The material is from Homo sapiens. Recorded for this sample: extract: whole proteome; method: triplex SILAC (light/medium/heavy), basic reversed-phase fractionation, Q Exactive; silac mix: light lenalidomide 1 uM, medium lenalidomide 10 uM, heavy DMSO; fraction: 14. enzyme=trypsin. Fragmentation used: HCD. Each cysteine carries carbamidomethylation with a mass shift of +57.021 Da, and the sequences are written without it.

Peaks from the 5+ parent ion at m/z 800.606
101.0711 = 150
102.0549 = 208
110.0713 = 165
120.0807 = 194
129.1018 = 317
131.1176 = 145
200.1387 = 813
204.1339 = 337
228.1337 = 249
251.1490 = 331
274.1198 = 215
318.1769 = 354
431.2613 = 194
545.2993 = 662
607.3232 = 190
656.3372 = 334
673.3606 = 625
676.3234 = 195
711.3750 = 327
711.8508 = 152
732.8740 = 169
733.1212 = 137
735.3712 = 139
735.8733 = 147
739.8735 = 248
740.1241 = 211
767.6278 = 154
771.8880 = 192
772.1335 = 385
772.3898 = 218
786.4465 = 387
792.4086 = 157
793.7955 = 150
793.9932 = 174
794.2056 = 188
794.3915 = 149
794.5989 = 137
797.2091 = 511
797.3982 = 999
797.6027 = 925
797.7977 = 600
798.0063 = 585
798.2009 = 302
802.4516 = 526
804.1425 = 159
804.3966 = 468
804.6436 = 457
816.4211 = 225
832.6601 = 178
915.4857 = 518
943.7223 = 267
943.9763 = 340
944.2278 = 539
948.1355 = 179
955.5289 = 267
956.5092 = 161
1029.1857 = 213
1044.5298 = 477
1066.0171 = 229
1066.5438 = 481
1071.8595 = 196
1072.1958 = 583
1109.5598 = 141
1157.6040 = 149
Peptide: NIKDKLENEQEKLHVEYNKLCESLEELQNLNGK (confidence 0.90)
Modified residues: only the fixed ones | Molecular formula: C171H280N48O60S | Calculated monoisotopic mass: 3998.0055 Da | Measured neutral mass: 3997.994 Da | Residues the ladder does not order: N1-I2, K3-N8, E9-S23, G32-K33
Ions assigned: 204.1339 [y2], 318.1769 [y3], 431.2613 [y4], 545.2993 [y5], 673.3606 [y6], 786.4465 [y7], 915.4857 [y8], 1044.5298 [y9], 1157.6040 [y10], 228.1337 [b2], 955.5289 [b8], 948.1355 [b23³⁺], 1071.8595 [b26³⁺], 1109.5598 [b27³⁺], 129.1018 [y1-H2O], 656.3372 [y6-NH3], 1066.5438 [b9-H2O], 200.1387 [a2], 797.2091 [precursor-NH3⁵⁺], 101.0711 [imm. Q], 102.0549 [imm. E], 110.0713 [imm. H], 1072.1958 [b26³⁺+i]